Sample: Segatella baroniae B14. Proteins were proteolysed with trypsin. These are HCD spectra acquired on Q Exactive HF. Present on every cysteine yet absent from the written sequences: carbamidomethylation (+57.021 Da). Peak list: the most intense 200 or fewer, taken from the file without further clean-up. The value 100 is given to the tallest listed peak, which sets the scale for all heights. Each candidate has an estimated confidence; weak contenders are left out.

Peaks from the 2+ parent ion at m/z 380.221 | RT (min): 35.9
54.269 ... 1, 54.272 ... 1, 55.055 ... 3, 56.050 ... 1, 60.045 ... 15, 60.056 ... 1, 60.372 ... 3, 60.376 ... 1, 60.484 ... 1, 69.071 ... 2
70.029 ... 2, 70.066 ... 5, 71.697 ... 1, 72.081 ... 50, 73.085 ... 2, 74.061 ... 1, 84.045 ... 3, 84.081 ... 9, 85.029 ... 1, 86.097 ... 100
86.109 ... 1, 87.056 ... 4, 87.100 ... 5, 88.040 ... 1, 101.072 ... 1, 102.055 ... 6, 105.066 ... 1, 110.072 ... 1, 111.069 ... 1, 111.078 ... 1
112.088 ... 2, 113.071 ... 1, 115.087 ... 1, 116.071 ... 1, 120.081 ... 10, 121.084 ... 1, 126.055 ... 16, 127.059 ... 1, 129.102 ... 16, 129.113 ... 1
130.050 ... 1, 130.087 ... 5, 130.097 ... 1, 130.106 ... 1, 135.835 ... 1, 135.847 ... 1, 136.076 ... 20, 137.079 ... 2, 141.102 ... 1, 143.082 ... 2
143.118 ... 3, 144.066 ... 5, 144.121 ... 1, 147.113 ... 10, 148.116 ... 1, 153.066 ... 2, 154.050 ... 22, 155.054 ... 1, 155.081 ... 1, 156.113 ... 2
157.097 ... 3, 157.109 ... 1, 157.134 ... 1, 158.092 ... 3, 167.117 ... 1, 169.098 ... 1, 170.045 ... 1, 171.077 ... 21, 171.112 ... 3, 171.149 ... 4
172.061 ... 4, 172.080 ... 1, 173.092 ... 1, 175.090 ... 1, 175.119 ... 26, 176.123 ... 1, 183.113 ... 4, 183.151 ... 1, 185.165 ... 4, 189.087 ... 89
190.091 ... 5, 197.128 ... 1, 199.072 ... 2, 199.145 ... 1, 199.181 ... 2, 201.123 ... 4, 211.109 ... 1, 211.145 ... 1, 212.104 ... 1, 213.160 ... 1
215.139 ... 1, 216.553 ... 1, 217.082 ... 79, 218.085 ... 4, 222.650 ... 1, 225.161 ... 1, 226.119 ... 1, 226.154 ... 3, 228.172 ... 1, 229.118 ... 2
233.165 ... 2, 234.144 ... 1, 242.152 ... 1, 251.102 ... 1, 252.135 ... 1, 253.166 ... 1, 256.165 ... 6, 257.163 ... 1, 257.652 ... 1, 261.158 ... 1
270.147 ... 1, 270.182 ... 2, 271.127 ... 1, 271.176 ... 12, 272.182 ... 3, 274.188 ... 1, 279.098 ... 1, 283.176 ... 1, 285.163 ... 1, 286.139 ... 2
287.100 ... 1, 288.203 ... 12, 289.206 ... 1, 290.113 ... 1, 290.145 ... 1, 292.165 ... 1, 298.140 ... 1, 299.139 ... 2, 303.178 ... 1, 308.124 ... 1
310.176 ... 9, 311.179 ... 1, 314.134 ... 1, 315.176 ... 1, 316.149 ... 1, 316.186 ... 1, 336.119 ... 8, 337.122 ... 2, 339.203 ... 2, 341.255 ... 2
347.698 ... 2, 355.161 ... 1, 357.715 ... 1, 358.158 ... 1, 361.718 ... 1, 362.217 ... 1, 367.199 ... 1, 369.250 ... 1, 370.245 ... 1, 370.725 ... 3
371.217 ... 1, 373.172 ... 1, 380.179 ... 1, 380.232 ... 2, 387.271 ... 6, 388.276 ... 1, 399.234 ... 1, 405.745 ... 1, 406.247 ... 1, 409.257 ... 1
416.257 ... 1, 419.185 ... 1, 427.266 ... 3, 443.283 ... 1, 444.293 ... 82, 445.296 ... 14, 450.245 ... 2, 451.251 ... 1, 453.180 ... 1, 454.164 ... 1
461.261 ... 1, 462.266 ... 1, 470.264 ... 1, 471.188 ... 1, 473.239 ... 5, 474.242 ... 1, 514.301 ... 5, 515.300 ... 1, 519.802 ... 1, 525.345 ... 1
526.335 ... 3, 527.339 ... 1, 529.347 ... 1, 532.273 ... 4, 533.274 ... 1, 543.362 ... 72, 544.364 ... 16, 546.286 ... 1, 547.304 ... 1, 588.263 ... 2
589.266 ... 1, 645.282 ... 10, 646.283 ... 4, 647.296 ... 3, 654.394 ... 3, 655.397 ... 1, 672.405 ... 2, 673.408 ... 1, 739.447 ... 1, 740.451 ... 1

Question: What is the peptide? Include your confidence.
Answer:
1. SEVGVIR, very strong, 99%

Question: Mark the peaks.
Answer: 60.045 [a1], 72.081 [immonium V], 73.085 [immonium V iso1], 84.045 [immonium E-H2O], 86.097 [immonium L/I], 87.100 [immonium L/I iso1], 102.055 [immonium E], 112.088 [immonium R-NH3], 129.102 [int(VG-CO)], 129.113 [immonium R], 157.097 [int(VG)], 157.109 [y1-H2O], 158.092 [y1-NH3], 175.119 [y1], 176.123 [y1 iso1], 185.165 [int(VI-CO)], 189.087 [a2], 190.091 [a2 iso1], 199.072 [b2-H2O], 201.123 [int(EV-CO)], 211.109 [int(EV-H2O)], 213.160 [int(VI)], 217.082 [b2], 218.085 [b2 iso1], 222.650 [y4(2+)], 229.118 [int(EV)], 256.165 [int(VGV)], 270.182 [int(GVI)], 271.176 [y2-NH3], 272.182 [y2-NH3 iso1], 286.139 [int(EVG)], 288.203 [y2], 289.206 [y2 iso1], 298.140 [b3-H2O], 316.149 [b3], 355.161 [b4-H2O], 369.250 [int(VGVI)], 370.245 [y3-NH3], 371.217 [p-H2O(2+)], 373.172 [b4], 387.271 [y3], 388.276 [y3 iso1], 427.266 [y4-NH3], 444.293 [y4], 445.296 [y4 iso1], 526.335 [y5-NH3], 527.339 [y5-NH3 iso1], 543.362 [y5], 544.364 [y5 iso1], 654.394 [y6-H2O], 655.397 [y6-H2O iso1], 672.405 [y6], 673.408 [y6 iso1]

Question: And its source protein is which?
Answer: Outer membrane protein beta-barrel domain-containing protein (PBR_2786, D8DZ73), residues 159 to 165.

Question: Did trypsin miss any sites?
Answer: Zero missed sites.

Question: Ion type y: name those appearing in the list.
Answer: y1, y2, y3, y4, y5 and y6.